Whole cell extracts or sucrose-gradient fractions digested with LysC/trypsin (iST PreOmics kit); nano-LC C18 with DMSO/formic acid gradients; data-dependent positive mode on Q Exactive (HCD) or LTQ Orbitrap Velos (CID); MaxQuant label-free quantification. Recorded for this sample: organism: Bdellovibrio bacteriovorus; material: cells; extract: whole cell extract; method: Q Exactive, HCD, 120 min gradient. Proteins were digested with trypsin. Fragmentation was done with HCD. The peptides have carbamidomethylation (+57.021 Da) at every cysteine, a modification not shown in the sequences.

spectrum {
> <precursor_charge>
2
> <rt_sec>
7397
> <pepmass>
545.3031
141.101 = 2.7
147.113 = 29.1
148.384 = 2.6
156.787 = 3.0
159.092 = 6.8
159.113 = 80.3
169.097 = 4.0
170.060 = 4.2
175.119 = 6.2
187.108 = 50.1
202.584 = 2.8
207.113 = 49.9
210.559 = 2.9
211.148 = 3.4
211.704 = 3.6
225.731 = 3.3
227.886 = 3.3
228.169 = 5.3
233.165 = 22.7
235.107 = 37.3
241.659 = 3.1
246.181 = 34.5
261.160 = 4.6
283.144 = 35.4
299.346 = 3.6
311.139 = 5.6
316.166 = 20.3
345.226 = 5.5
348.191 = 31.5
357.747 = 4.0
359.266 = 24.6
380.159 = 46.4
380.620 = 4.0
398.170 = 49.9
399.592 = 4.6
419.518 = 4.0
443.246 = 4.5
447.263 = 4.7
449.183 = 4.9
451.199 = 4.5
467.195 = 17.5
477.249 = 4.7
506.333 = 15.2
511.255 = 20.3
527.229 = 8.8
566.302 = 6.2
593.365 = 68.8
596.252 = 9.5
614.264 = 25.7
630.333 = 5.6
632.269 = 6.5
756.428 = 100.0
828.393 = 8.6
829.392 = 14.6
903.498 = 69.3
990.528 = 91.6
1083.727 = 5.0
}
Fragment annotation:
y1: 147.113
y2: 246.181
y3: 359.266
y4: 506.333
y5: 593.365
y6: 756.428
y7: 903.498
y8: 990.528
b2: 187.108
y2-H2O: 228.169
y7-H2O^2: 443.246
b2-H2O: 169.097
b3-H2O: 316.166
a2: 159.113
SF-CO internal: 207.113
FI-CO internal: 233.165
SF internal: 235.107
FI internal: 261.160
FY-CO internal: 283.144
FY internal: 311.139
SFI internal: 348.191
SFY-H2O internal: 380.159
SFY internal: 398.170
SFIV internal: 447.263
YSFI internal: 511.255
Suggested sequence: VSFYSFIVK - secure, 99%
Mods: none
Elemental formula: C55H80N10O13
Calculated mass: 1088.5906 Da
Error: +0.9 ppm
Bond coverage: 8 of 8
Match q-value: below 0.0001
Order not fixed by the main ion series: none